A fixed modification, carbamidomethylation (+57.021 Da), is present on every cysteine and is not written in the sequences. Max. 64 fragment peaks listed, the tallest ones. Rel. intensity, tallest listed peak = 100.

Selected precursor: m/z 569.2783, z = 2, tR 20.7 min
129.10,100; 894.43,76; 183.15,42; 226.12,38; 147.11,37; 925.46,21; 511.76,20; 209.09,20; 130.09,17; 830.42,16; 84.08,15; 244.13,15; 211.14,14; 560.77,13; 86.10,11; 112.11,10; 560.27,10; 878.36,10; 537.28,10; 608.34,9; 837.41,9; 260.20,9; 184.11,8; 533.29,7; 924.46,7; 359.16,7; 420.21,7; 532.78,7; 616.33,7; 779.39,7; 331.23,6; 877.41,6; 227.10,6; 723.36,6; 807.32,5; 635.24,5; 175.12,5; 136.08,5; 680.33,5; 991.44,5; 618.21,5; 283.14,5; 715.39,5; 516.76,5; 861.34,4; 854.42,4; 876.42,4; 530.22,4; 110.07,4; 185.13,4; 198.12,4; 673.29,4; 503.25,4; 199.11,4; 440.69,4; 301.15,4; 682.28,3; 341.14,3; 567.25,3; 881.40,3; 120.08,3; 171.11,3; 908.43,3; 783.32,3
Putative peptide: DKGNDYNAIK
ID confidence: 0.99
Not ruled out: none
Mods: none; Mass error: -3.6 ppm; Cleavages seen: 8 of 9; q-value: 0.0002; Source protein: UDP-N-acetylmuramoylalanine--D-glutamate ligase (murD, A0A1P8JI15); Measured neutral mass: 1136.542 Da; Order not shown by the fragments: Y6-N7
Peak assignments: 147.11 = y_1; 260.20 = y_2; 331.23 = y_3; 608.34 = y_5; 723.36 = y_6; 837.41 = y_7; 894.43 = y_8; 511.76 = y_9++; 244.13 = b_2; 301.15 = b_3; 530.22 = b_5; 807.32 = b_7; 878.36 = b_8; 991.44 = b_9; 129.10 = y_1-H2O; 130.09 = y_1-NH3; 876.42 = y_8-H2O; 877.41 = y_8-NH3; 503.25 = y_9-NH3++; 226.12 = b_2-H2O; 227.10 = b_2-NH3; 283.14 = b_3-H2O; 861.34 = b_8-NH3; 560.27 = prec-H2O++; 560.77 = prec-NH3++; 185.13 = int AI; 84.08 = K-NH3 immonium; 86.10 = L/I immonium; 136.08 = Y immonium
Probable second peptide in the scan: DKDVM[+15.9949]LGTDK [z=2] - 359.16 = b_3; 420.21 = y_4; 533.29 = y_5; 680.33 = y_6; 779.39 = y_7

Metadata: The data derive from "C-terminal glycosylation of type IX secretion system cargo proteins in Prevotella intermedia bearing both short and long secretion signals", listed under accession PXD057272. Sample origin: Prevotella intermedia ATCC 25611 = DSM 20706. Experimental condition: strain: ATCC 25611; medium: brain-heart infusion and tryptic soy broth with hemin, vitamin K and cysteine; time: 24 h growth. The sample was digested using trypsin. Instrument | Orbitrap Fusion Lumos.